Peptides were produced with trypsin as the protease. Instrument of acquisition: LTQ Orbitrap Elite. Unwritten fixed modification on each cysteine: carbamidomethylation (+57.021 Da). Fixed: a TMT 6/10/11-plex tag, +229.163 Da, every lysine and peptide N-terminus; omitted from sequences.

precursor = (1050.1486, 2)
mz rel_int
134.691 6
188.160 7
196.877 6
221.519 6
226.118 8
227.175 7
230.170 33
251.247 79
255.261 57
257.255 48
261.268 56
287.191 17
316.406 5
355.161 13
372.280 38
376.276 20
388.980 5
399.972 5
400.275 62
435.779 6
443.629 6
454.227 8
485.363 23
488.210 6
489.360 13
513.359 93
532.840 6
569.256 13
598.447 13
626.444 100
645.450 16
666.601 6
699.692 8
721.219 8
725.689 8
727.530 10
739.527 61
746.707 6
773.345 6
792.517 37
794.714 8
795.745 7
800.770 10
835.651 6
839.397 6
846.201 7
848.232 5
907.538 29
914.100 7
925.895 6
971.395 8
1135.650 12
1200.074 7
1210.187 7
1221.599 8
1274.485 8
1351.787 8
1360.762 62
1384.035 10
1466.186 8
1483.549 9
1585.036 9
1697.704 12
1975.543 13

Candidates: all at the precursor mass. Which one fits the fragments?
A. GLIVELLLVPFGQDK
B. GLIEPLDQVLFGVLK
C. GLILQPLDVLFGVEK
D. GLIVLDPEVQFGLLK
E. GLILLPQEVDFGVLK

GLILLPQEVDFGVLK, candidate E. b and y ions matched to peaks: 4 for A, 7 for B, 6 for C, 5 for D and 12 for E.

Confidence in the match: secure
Fragment assignments: 626.444 [b4]; 513.359 [b3]; 400.275 [b2]; 1360.762 [y10]; 739.527 [b5]; 372.280 [a2]; 792.517 [y5]; 230.170 [whole tag]; 907.538 [y6]; 485.363 [a3]; 376.276 [y1]; 287.191 [b1]; 645.450 [y4]; 569.256 [internal PQEVD]; 489.360 [y2]; 355.161 [internal PQE]; 598.447 [a4]; 1135.650 [y8]; 226.118 [internal PQ]; 454.227 [internal PQEV]; 227.175 [internal LI]